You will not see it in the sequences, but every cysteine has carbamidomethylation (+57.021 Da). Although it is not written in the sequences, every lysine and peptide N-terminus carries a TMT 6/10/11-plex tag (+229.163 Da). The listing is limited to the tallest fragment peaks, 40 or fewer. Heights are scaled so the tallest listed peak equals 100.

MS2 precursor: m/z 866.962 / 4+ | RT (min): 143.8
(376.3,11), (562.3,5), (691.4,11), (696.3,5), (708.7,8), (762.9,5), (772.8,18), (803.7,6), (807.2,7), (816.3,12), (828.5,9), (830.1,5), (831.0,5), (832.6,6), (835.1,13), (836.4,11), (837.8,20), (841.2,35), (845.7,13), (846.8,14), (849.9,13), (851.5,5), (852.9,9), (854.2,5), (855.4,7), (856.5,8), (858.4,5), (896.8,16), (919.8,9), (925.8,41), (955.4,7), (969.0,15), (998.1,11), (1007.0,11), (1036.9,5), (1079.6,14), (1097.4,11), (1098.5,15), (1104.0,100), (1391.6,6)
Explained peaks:
ion	m/z
y1	376.3
y2	562.3
y3	691.4
b8++	708.7
b10-H2O++	828.5
y15+++	836.4
b10++	837.8
b16+++	849.9
y11++	896.8
y5 or b18-H2O+++	919.8
b18+++	925.8
y18+++	955.4
b19+++	969.0
What it could be:
1. ENEVEEVKEEGPKEMTLDEWK (0.99)
Modifications: only the fixed ones
Formula: C141[13C]16H250N30[15N]4O50S
Calculated mass: 3463.8204 Da
Explained intensity: 33%
Cleavages seen: 8 of 20
Organism: Homo sapiens
Measured neutral mass: 3463.819 Da
Order taken from the database: E1-E3, V4-E6, V7-K8, G11-T16, L17-D18

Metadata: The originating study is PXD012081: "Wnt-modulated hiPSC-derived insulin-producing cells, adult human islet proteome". In terms of species, the sample is from Homo sapiens. Protease: trypsin. Which instrument and fragmentation? Orbitrap Fusion and CID. MS2 resolution: low (0.5 m/z tolerance).